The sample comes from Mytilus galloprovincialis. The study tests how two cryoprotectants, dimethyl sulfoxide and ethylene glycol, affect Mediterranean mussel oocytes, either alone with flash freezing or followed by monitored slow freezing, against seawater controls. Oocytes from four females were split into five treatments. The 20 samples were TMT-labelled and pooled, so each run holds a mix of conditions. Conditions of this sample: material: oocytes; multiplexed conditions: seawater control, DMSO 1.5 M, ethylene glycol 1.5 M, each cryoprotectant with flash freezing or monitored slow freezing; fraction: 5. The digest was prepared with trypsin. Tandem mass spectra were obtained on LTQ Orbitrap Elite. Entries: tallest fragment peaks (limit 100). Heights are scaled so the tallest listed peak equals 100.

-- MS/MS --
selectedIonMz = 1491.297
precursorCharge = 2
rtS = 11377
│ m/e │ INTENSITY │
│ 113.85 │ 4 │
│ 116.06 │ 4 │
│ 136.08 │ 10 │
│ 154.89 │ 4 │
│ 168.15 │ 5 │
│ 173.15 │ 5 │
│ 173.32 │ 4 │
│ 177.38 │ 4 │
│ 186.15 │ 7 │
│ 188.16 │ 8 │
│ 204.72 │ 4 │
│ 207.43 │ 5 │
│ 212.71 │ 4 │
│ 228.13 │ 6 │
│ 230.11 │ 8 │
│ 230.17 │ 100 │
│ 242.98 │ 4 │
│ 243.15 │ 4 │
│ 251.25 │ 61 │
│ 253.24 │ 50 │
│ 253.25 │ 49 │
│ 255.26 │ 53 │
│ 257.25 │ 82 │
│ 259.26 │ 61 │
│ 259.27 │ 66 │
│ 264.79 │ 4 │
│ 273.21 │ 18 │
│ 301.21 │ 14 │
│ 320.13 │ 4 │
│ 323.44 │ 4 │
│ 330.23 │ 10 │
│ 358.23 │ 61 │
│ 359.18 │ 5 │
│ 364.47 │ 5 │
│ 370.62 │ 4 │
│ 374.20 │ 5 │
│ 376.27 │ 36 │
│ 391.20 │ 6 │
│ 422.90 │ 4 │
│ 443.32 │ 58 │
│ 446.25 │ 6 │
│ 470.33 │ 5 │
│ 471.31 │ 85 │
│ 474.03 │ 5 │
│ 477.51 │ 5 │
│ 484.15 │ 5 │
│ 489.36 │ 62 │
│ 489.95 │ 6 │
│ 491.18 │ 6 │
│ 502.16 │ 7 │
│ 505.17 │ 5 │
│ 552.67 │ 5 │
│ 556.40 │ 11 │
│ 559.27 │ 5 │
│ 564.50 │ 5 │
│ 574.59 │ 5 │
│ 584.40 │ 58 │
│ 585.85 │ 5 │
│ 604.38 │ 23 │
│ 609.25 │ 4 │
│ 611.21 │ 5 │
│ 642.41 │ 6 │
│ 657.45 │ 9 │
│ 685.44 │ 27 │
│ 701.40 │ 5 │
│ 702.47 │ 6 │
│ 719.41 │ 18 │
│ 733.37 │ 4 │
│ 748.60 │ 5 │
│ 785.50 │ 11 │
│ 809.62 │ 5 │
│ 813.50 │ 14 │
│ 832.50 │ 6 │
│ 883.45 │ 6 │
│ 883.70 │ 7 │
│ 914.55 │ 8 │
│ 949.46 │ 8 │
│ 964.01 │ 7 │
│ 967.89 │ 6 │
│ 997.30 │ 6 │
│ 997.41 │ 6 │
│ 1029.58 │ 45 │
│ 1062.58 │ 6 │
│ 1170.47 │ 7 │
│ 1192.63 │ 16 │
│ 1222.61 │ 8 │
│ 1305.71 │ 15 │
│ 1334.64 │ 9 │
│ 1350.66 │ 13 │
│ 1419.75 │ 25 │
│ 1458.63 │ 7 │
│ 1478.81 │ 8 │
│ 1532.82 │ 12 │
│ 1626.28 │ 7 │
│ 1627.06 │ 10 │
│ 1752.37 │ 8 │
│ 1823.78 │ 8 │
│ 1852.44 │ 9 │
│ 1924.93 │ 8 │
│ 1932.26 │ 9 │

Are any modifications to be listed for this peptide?
Yes, list a TMT 6/10/11-plex tag on the N-terminus, carbamidomethylation on C15 and a TMT 6/10/11-plex tag on K22.

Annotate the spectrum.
{"376.27": "y1", "489.36": "y2", "604.38": "y3", "719.41": "y4", "832.50": "y5", "1062.58": "y7", "1222.61": "y8", "1350.66": "y9", "301.21": "b1", "358.23": "b2", "471.31": "b3", "584.40": "b4", "685.44": "b5", "813.50": "b6", "914.55": "b7", "1029.58": "b8", "1192.63": "b9", "1305.71": "b10", "701.40": "y4-H2O", "273.21": "a1", "330.23": "a2", "443.32": "a3", "556.40": "a4", "657.45": "a5", "228.13": "internal LN", "230.11": "internal TQ", "391.20": "internal YLN", "136.08": "Imm-Y", "230.17": "tag ion"}

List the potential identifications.
1) [TMT6plex]-AGILTQTDYLNLVQC[Carbamidomethyl]ETLDDLK[TMT6plex] 99%

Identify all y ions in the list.
y1, y2, y3, y4, y5, y7, y8 and y9.

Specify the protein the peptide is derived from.
V-type proton ATPase subunit (MGAL_10B042945, A0A8B6G7D2), residues 25 to 46.